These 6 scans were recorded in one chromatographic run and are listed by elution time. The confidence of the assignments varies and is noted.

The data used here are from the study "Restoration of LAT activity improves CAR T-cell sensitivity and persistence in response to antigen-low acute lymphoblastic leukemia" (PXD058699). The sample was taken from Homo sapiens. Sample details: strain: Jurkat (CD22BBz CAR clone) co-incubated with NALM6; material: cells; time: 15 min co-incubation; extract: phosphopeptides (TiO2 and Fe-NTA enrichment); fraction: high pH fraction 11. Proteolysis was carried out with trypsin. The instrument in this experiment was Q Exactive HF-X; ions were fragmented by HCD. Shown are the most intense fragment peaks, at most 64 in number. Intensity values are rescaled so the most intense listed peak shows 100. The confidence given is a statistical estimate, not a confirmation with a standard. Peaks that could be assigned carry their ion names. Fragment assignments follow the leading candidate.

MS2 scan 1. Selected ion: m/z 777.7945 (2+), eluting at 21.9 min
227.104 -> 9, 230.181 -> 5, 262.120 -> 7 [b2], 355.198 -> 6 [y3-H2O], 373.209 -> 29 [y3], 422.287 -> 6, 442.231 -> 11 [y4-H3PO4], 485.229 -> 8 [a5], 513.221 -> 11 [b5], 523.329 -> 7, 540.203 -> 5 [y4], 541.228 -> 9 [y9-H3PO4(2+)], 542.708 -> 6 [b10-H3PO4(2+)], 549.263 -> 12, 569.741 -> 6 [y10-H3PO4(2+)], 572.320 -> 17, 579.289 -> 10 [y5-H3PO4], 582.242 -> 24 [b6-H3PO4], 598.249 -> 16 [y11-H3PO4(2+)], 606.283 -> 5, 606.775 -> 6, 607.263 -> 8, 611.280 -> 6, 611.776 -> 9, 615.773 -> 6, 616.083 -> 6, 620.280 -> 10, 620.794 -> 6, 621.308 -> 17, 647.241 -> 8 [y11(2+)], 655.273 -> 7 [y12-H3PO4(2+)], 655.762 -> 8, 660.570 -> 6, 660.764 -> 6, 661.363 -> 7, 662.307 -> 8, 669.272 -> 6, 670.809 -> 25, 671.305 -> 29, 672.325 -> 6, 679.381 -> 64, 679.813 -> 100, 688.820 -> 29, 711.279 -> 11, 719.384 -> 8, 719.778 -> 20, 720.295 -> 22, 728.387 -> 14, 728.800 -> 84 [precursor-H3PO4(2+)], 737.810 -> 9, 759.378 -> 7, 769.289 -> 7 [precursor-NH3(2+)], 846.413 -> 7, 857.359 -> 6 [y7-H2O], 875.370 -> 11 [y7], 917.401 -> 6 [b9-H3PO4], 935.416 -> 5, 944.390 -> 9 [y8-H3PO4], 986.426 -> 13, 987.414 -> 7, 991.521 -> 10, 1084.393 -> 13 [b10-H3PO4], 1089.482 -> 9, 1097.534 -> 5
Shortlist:
1. FNGGHS[Phospho]PTHS[Phospho]PEK (high)
Protein: CD2-associated protein (CD2AP, Q9Y5K6)
Neutral mass: 1553.574 Da

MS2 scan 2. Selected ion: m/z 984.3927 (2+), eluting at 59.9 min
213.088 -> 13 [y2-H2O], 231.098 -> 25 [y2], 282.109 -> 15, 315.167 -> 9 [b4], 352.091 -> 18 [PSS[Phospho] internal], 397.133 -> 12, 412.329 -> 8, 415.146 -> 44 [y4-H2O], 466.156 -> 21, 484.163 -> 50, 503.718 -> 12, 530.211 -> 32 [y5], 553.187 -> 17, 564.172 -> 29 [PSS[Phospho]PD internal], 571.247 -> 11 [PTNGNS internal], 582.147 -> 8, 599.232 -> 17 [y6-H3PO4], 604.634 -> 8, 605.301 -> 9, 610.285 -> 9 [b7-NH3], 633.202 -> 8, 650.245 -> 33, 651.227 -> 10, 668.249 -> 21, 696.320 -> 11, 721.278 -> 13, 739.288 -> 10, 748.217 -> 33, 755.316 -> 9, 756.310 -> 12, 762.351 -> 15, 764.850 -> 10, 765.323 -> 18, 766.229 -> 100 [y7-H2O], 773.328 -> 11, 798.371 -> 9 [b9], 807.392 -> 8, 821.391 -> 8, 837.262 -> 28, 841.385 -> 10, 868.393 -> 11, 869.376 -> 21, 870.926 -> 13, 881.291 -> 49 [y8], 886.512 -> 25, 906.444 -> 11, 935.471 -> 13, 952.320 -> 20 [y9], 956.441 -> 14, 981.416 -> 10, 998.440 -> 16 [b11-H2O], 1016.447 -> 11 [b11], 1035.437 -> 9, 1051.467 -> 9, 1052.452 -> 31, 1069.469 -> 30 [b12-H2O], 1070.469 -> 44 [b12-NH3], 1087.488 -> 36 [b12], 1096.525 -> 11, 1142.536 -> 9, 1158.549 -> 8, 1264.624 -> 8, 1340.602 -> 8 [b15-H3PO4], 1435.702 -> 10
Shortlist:
1. LGGSPTNGNSMAPSS[Phospho]PDSDP (fairly high)
Neutral mass: 1966.771 Da

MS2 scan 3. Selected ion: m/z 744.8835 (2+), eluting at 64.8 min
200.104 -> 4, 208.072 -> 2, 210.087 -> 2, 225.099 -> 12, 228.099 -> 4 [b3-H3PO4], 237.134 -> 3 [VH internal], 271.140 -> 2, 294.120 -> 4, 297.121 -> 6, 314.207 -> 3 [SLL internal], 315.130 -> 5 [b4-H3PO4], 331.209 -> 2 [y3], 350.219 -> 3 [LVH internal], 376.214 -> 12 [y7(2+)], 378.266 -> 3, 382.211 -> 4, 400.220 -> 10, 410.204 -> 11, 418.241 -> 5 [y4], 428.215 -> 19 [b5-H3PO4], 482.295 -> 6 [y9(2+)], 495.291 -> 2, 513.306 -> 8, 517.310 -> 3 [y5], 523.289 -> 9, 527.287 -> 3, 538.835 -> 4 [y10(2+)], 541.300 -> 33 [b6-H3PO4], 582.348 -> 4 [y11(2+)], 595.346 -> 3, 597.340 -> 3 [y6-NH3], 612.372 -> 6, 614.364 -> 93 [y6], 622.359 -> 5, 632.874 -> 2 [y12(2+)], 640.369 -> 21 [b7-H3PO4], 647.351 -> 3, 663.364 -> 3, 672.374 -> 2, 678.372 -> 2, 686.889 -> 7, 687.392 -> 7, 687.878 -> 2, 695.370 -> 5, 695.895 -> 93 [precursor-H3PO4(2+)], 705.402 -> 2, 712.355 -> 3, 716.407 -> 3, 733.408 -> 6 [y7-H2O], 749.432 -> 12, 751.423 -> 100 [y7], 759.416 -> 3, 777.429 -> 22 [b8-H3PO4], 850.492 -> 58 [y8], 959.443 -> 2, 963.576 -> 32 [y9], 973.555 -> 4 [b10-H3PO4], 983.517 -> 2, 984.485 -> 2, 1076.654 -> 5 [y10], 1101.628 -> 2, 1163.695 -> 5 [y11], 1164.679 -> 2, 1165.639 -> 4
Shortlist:
1. GS[Phospho]TSLLVHPVSGVR (fairly high)
2. GST[Phospho]SLLVHPVSGVR (very low)
Same sequence; the site is what is uncertain.
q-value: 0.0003
Protein: Frizzled-6 (FZD6, O60353)
Neutral mass: 1487.752 Da

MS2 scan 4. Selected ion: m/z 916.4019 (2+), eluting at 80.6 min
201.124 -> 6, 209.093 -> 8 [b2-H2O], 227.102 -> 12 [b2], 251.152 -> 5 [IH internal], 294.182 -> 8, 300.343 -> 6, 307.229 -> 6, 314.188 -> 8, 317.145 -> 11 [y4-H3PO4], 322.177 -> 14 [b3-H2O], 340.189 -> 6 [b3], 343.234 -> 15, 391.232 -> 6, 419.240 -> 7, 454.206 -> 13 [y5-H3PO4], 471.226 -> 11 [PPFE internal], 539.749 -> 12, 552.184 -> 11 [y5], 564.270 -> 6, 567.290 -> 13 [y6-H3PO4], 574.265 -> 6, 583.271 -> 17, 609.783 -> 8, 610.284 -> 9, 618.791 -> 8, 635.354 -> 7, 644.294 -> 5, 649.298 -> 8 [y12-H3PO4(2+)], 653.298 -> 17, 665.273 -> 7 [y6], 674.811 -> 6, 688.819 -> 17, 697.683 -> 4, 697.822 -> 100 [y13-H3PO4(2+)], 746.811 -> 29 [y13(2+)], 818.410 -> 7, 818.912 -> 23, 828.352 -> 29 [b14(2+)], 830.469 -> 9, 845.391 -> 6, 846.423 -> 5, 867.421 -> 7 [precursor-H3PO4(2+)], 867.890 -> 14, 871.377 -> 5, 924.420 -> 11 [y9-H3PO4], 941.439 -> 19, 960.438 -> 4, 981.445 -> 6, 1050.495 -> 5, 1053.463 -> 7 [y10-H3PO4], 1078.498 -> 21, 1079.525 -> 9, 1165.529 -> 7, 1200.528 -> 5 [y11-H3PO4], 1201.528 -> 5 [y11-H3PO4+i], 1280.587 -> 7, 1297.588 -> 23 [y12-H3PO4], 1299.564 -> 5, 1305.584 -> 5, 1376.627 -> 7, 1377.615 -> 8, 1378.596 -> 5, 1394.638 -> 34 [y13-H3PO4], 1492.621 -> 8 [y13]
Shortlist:
1. EPLPPFENQDIHS[Phospho]ASA (medium)
2. EPLPPFENQDIHSAS[Phospho]A (very low)
Same sequence; the site is what is uncertain.
Protein: Phosphatidate phosphatase LPIN1 (LPIN1, Q14693)
Neutral mass: 1830.789 Da

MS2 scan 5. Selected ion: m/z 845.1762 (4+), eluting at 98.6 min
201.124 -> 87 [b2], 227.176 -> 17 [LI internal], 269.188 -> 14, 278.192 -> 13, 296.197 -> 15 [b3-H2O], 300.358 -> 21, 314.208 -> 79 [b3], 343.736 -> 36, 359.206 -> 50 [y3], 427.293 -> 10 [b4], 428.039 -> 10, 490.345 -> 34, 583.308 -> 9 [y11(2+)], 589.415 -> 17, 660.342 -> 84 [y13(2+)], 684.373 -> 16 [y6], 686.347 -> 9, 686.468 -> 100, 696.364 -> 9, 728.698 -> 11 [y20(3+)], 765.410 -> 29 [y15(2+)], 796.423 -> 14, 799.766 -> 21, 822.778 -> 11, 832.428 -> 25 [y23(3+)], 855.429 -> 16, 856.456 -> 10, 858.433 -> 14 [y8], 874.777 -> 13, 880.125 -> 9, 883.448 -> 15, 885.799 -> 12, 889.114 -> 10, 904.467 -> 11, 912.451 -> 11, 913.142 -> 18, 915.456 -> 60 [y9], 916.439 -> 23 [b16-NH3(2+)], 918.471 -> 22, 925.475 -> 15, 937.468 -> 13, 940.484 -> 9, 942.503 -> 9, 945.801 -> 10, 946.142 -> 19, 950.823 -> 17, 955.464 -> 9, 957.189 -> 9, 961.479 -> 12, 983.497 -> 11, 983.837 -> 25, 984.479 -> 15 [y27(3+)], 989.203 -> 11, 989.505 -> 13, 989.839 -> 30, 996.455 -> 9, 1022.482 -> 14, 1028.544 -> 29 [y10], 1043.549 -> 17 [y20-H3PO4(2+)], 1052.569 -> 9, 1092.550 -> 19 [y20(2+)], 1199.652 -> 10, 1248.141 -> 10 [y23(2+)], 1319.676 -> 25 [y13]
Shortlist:
1. SLILTSTS[Phospho]PTLPRPHS[Phospho]PLPGHLGSSPLDSPR (low)
2. SLILTS[Phospho]TSPTLPRPHS[Phospho]PLPGHLGSSPLDSPR (very low)
3. SLILTST[Phospho]SPTLPRPHS[Phospho]PLPGHLGSSPLDSPR (very low)
Same sequence; the site is what is uncertain.
Neutral mass: 3376.676 Da

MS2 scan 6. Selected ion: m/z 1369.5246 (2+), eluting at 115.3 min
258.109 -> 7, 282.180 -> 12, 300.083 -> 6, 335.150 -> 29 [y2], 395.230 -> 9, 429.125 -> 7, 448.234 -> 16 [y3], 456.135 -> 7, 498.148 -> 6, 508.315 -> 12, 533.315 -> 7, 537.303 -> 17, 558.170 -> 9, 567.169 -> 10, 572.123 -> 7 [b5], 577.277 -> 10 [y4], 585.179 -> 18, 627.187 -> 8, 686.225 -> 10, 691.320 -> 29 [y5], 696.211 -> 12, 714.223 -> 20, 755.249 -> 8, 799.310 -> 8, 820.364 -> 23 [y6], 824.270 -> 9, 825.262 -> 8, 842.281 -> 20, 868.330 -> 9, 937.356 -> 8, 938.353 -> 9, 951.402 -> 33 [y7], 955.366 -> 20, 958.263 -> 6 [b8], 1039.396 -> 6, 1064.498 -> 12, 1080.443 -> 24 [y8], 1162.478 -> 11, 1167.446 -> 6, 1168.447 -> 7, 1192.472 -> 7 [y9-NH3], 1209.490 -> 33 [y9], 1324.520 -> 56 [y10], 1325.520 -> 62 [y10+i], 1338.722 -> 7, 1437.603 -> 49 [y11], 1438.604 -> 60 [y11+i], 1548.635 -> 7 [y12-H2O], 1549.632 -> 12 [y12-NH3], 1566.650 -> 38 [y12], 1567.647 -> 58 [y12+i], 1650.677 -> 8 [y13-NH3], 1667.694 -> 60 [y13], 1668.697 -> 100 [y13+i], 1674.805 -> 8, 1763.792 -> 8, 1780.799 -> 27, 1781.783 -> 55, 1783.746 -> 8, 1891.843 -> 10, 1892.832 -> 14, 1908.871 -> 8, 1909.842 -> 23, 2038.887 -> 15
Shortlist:
1. S[Phospho]SSDDEEQLTELDEEMENEIC[Carbamidomethyl]R (low)
2. SSS[Phospho]DDEEQLTELDEEMENEIC[Carbamidomethyl]R (very low)
3. SS[Phospho]SDDEEQLTELDEEMENEIC[Carbamidomethyl]R (very low)
Same sequence; the site is what is uncertain.
Protein: Protein SAAL1 (SAAL1, Q96ER3)
Neutral mass: 2737.035 Da